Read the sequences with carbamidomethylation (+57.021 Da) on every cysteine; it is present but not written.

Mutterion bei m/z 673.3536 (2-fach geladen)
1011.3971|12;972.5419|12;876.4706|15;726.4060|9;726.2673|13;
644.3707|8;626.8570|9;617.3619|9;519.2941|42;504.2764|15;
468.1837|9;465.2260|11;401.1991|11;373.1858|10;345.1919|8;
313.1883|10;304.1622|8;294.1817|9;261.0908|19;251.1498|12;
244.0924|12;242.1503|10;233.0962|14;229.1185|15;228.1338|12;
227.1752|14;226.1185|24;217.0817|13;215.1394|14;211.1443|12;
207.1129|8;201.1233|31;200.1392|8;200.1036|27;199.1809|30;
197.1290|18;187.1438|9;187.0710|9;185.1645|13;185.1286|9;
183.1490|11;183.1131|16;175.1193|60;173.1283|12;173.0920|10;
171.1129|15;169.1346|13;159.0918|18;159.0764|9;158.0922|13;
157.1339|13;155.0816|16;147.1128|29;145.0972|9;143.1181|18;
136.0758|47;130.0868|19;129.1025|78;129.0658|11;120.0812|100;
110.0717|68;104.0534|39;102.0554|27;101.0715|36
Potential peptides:
* MELSQLLNEIR (confidence 0.65)
Peak identities: 175.1193 y1, 104.0534 imm M, 101.0715 imm Q, 102.0554 imm E, 261.0908 b2, 233.0962 a2, 158.0922 y1-NH3, 972.5419 y8, 644.3707 y5

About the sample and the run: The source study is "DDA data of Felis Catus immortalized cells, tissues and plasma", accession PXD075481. The biological source of the sample is Felis catus. The sample: material: brain tissue; health: healthy. Proteolysis was carried out with trypsin. MS2 spectra: HCD, acquired on Q Exactive HF.